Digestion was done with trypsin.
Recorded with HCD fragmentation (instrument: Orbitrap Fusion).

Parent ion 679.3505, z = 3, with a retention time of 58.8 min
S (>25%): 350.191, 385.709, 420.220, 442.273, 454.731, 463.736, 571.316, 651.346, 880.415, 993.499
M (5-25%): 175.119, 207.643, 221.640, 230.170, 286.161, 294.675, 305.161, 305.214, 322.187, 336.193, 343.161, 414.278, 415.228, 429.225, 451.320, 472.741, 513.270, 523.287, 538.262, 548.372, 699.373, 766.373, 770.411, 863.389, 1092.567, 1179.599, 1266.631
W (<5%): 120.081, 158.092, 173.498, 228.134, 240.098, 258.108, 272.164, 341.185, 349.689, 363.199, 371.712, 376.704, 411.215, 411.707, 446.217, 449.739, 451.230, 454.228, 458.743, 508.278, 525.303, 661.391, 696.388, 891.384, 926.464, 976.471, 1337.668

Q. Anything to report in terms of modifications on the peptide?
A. Yes. On the peptide: a TMTpro tag on the N-terminus.

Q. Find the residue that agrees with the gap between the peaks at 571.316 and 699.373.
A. The residue matching the gap of 128.057 is glutamine (Q), residue mass 128.059.

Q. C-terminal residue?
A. R (arginine).

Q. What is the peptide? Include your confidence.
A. (+304.21)-HEQASSVLNDISEFR (99%)

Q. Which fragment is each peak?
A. 120.081 imm F; 158.092 y(1)-NH3; 175.119 y(1); 221.640 b(1)^2; 228.134 int LN; 240.098 int EQ-H2O; 258.108 int EQ; 286.161 b(2)^2; 305.161 y(2)-NH3; 305.214 intact tag; 322.187 y(2); 341.185 b(3)-H2O^2; 343.161 int LND; 350.191 b(3)^2; 376.704 b(4)-H2O^2; 385.709 b(4)^2; 414.278 a(1); 420.220 b(5)-H2O^2; 429.225 b(5)^2; 442.273 b(1); 451.230 y(3); 463.736 b(6)-H2O^2; 472.741 b(6)^2; 513.270 b(7)-H2O^2; 538.262 y(4); 571.316 b(2); 651.346 y(5); 699.373 b(3); 766.373 y(6); 770.411 b(4); 863.389 y(7)-NH3; 880.415 y(7); 926.464 b(6)-H2O; 976.471 y(8)-NH3; 993.499 y(8); 1092.567 y(9); 1179.599 y(10); 1266.631 y(11); 1337.668 y(12)

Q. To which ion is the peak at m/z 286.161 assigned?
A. m/z 286.161 is assigned as b(2)^2, that is, the first 2 residues (HE), charge 2+.